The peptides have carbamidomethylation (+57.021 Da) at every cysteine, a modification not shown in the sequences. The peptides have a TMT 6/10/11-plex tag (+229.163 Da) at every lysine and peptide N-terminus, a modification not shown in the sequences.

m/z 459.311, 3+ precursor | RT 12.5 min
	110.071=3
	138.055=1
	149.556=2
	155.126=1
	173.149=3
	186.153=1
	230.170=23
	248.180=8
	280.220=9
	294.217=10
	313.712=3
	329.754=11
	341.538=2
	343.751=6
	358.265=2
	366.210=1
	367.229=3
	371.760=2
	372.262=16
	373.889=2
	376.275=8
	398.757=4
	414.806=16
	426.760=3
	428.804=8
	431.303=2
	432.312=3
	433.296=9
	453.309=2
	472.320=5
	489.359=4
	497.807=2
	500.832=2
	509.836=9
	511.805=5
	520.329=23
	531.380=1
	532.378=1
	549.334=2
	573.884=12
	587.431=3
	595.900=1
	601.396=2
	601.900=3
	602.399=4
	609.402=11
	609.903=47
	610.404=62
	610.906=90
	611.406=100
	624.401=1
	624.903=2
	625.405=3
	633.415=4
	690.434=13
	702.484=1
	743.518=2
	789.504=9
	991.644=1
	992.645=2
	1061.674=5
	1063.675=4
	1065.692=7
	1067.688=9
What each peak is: 376.275 is y1, 433.296 is y2, 520.329 is y3, 633.415 is y4, 690.434 is y5, 789.504 is y6, 587.431 is b1, 294.217 is b1^2, 343.751 is b2^2, 743.518 is b3, 372.262 is b3^2, 428.804 is b4^2, 472.320 is b5^2, 500.832 is b6^2, 358.265 is y1-18, 453.309 is prec-18^3, 230.170 is tag ion
Candidate: KVGISGK (prob. 0.99)
Calculated monoisotopic mass: 1374.9167 Da; Share of listed intensity explained: 23%; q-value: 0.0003; From protein: 60S ribosomal protein L43-like protein (CTHT_0026110, G0S6B0); Residues: 7-13

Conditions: Sampled organism(s): Thermochaetoides thermophila. Conditions of this sample: strain: CGMCC 3.17990; material: mycelium; medium: CCM medium; time: 3 days growth; temperature: 30, 50 and 55 °C mixed in one TMT set; fraction: 12. Digest: trypsin. Fragmentation was carried out by HCD, with Q Exactive Plus as the instrument.